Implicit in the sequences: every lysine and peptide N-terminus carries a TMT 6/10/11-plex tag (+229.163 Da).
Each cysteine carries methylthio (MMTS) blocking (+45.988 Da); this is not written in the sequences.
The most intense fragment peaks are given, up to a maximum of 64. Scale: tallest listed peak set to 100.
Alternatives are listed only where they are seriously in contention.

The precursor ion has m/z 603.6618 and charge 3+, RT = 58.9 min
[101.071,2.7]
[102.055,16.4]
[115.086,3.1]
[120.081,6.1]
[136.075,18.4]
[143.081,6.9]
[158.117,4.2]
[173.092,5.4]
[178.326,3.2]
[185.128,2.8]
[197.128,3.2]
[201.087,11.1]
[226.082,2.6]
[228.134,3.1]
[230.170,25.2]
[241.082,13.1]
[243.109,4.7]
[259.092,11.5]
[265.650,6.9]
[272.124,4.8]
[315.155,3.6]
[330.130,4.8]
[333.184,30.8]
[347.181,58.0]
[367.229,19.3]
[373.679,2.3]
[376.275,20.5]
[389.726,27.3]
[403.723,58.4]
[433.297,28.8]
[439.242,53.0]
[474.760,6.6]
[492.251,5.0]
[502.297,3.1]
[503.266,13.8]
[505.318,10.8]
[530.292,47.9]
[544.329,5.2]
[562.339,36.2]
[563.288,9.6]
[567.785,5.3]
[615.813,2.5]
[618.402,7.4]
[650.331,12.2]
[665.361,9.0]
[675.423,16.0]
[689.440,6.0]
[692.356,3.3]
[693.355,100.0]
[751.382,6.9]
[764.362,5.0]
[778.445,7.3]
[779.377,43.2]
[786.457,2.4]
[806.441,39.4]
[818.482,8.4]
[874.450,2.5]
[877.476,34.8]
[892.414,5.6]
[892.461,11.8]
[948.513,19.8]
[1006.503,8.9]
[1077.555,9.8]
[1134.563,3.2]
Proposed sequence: CIASNQVEALEK
Confidence: good
Other possibilities: none
Chemical formula: C71[13C]8H135N17[15N]2O24S2
Share of listed intensity explained: 13%
Observed mass: 1807.964 Da
Order taken from the database: C1-I2, S4-N5
Assignments: 101.071 imm. Q, 102.055 imm. E, 230.170 tag ion, 376.275 y1, 492.251 b2, 505.318 y2, 563.288 b3, 618.402 y3, 689.440 y4, 764.362 b5, 818.482 y5, 892.414 b6

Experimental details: Sample organism: Mus musculus. Conditions of this sample: strain: C57BL/6J; material: quadriceps muscle; extract: TiO2 phosphopeptide enrichment (acetyl-lysine flow-through); sex: female; mixed groups: young, aged, aged + Corylin, pooled reference. Proteins were cut into peptides with trypsin. Instrument for these spectra: Orbitrap Fusion Lumos.